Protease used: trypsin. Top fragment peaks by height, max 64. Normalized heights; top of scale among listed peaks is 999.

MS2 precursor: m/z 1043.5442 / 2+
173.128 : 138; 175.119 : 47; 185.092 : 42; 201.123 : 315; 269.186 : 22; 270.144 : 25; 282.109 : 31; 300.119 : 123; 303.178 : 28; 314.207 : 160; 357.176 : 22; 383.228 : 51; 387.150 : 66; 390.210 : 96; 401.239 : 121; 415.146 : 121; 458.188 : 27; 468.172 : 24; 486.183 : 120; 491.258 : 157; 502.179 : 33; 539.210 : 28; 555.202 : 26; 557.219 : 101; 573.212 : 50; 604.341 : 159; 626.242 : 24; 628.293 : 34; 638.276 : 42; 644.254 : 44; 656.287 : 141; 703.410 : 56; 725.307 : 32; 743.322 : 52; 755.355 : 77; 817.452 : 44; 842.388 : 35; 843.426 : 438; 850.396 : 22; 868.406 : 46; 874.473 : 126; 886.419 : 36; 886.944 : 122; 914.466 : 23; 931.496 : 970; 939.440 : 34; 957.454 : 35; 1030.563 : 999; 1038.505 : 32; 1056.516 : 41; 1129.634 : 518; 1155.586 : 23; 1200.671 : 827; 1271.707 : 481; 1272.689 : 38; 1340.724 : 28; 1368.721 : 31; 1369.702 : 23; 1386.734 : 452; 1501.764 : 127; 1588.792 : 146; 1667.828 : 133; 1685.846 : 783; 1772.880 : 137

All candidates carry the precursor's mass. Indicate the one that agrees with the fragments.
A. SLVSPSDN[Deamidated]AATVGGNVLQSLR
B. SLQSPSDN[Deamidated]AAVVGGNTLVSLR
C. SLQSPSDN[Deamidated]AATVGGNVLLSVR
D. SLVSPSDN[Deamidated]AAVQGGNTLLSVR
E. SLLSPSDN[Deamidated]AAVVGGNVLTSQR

E, which is SLLSPSDN[Deamidated]AAVVGGNVLTSQR. The number of matched b and y ions is 2 for A, 2 for B, 2 for C, 2 for D and 27 for E.

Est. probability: 99%
Peaks accounted for:
mz,ion
1030.563,y10
931.496,y9
1200.671,y12
1685.846,y17
1129.634,y11
1271.707,y13
1386.734,y14
843.426,y17(2+)
201.123,b2
314.207,b3
604.341,y5
491.258,y4
1588.792,y16
173.128,a2
1772.880,y18
1667.828,y17-H2O
1501.764,y15
874.473,y8
300.119,internal-PSD
886.944,y18(2+)
415.146,internal-PSDN[Deamidated]
401.239,b4
486.183,internal-PSDN[Deamidated]A
557.219,internal-PSDN[Deamidated]AA
390.210,y3
387.150,internal-SPSD
703.410,y6
383.228,b4-H2O
175.119,y1
868.406,b9-H2O
817.452,y7
185.092,internal-SP
1056.516,b11
886.419,b9
957.454,b10
939.440,b10-H2O
1038.505,b11-H2O
1368.721,y14-H2O
282.109,internal-PSD-H2O
303.178,y2
1155.586,b12
914.466,y9-NH3
1369.702,y14-NH3
357.176,internal-N[Deamidated]AAV